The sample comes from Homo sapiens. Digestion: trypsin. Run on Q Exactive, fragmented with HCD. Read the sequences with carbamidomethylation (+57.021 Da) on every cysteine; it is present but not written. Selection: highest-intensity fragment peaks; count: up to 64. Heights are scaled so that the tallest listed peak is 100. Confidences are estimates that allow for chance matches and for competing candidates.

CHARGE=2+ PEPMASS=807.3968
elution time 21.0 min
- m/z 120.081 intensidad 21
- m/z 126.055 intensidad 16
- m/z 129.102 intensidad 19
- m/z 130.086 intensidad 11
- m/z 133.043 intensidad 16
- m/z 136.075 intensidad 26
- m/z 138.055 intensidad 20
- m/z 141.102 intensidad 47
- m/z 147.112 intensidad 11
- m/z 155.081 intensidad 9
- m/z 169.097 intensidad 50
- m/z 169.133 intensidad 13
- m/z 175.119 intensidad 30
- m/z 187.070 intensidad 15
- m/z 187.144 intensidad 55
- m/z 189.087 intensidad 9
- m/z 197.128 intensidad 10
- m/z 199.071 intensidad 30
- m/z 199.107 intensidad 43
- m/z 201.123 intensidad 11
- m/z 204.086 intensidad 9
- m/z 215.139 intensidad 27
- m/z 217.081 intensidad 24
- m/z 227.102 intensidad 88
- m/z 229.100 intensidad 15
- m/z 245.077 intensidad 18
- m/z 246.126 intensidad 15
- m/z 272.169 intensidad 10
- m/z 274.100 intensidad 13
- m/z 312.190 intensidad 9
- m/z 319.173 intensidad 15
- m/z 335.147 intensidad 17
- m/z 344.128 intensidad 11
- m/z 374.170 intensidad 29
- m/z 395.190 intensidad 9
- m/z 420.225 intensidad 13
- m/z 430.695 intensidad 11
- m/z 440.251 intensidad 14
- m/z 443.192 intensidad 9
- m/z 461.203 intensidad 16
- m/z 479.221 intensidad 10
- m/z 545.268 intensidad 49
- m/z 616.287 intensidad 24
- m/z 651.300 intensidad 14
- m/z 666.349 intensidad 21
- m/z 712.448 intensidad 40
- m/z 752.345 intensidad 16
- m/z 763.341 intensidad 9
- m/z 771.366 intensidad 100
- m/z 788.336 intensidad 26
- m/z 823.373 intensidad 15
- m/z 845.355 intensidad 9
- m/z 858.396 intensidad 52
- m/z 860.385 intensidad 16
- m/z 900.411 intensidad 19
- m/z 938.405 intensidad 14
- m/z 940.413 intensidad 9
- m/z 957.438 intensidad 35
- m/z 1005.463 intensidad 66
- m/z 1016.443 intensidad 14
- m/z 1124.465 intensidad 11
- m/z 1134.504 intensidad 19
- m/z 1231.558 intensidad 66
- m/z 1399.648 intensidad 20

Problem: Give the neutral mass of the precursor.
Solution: M = (m/z − 1.00728) × 2 = 1612.779 Da.

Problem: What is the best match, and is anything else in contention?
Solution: TLPAPEFSPEPESGR
How sure: very strong

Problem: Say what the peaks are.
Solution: 120.081 imm F, 175.119 y1, 187.144 a2, 197.128 b2-H2O, 215.139 b2, 312.190 b3, 319.173 y3, 374.170 int(PEF), 395.190 int(PAPE), 461.203 int(PEFS), 545.268 y5, 616.287 y11++, 771.366 y7, 858.396 y8, 1005.463 y9, 1134.504 y10, 1231.558 y11, 1399.648 y13

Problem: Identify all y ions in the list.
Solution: y1, y3, y5, y7, y8, y9, y10, y11 and y13.

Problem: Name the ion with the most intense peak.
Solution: m/z 771.366 = y7; the last 7 residues (PEPESGR), charge 1+.